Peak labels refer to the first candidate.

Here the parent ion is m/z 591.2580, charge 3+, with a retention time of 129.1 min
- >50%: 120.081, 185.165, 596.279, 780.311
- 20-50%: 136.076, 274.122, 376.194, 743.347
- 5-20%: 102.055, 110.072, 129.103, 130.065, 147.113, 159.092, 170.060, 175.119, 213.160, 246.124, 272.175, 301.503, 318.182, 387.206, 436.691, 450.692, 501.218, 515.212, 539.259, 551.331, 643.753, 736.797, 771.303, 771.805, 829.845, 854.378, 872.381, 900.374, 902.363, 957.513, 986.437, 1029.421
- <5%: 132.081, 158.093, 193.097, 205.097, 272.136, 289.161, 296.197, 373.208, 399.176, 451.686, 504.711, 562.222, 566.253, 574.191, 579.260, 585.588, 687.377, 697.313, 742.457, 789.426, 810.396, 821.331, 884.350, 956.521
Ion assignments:
- imm. E, 102.055
- imm. F, 120.081
- imm. Y, 136.076
- y1-NH3, 158.093
- imm. W, 159.092
- y1, 175.119
- a2, 185.165
- internal-FG, 205.097
- b2, 213.160
- y2-NH3, 272.136
- y2, 289.161
- y3, 376.194
- y7^2, 436.691
- y4, 539.259
- y9^2, 562.222
- internal-SWYD[Cation:Na], 574.191
- y5-NH3, 579.260
- p-NH3^3, 585.588
- y5, 596.279
- y10^2, 643.753
- y11^2, 736.797
- y6, 743.347
- y12-H2O^2, 771.303
- y12-NH3^2, 771.805
- y12^2, 780.311
- y13-NH3^2, 821.331
- y13^2, 829.845
- y7-H2O, 854.378
- y7, 872.381
- b7, 900.374
- y8, 986.437
- b8, 1029.421
Match: LVSWYDNEFGYSNR plus a sodium ion in place of a proton (+21.982 Da), site not determined [very likely]
Observed mass: 1770.752 Da

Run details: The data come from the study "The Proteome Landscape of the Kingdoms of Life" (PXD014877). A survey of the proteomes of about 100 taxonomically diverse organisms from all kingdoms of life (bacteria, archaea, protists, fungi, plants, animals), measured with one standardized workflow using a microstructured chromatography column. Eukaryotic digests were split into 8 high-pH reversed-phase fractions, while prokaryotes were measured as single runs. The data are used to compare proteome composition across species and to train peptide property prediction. Experimental condition: organism: Gallus gallus; fraction: high-pH fraction 7. For digestion, trypsin was used. Acquisition details: instrument Q Exactive, fragmentation HCD.